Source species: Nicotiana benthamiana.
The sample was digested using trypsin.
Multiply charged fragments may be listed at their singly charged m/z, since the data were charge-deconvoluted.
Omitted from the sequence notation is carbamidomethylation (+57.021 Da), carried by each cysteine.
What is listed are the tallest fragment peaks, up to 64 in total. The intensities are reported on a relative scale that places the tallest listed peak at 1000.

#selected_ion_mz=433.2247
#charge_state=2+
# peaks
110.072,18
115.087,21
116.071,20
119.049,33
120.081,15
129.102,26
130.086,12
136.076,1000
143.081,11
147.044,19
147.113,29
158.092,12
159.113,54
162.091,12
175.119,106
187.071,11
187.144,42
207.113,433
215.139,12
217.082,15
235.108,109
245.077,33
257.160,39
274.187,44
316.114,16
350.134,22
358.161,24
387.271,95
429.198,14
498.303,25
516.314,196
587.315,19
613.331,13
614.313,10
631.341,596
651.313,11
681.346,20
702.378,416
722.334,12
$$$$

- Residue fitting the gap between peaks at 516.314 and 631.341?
  The residue matching the gap of 115.027 is aspartate (D), residue mass 115.027.

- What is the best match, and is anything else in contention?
  * YADEIVR (0.98)

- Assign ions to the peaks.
  - y(1), 175.12
- y(2), 274.19
- y(3), 387.27
- y(4), 516.31
- y(5), 631.34
- y(6), 702.38
- b(2), 235.11
- b(3), 350.13
- y(1)-17, 158.09
- y(2)-17, 257.16
- y(4)-18, 498.30
- y(5)-18, 613.33
- y(5)-17, 614.31
- a(2), 207.11
- AD internal, 187.07
- DE-28 internal, 217.08
- DE internal, 245.08
- ADE internal, 316.11
- DEI internal, 358.16
- ADEI internal, 429.20
- Y immonium, 136.08

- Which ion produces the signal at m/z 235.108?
  Ion b(2) is the peak at m/z 235.108: the first 2 residues (YA), charge 1+.

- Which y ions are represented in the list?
  y1, y2, y3, y4, y5 and y6.

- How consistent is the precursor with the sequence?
  Error +0.8 ppm vs. calculated m/z 433.2243.